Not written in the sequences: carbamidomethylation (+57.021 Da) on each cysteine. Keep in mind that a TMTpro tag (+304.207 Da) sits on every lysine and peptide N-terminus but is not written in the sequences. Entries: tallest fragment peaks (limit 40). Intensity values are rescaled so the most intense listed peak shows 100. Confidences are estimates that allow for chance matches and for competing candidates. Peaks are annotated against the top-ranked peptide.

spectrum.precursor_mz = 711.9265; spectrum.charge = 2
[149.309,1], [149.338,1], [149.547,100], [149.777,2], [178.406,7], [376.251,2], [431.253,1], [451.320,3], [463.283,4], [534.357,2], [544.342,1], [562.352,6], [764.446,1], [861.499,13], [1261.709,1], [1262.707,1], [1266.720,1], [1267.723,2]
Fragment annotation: 451.320 y1 +K, 764.446 y4 +PTD, 861.499 y5 +P, 431.253 y5++, 376.251 b1 +A, 463.283 b2 +S, 562.352 b3 +V, 544.342 b3-H2O, 534.357 a3
Possible sequences:
* ASVPPTDK (firm, 99%)
Modified residues: only the fixed ones
Chemical formula: C51[13C]14H109N11[15N]4O19
Calculated mass: 1421.8375 Da
Precursor error: +0.6 ppm
Bond coverage: 5 of 7
Source protein: Prefoldin subunit 3 (VBP1, P61758)
Protein positions: 115-122
Protein's organism: Homo sapiens
Neutral mass: 1421.838 Da

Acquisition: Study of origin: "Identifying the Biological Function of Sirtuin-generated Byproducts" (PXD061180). The specimen is from Homo sapiens. Sample details: strain: HCT116; material: cell lysate; extract: soluble fraction after 48-58 °C heat gradient; multiplexed treatments: water control, O-acetyl-ADP-ribose, ADP-ribose, nicotinamide, NAD, AMP (1 mM each). Proteolysis: trypsin. Setup: Orbitrap Fusion Lumos, HCD.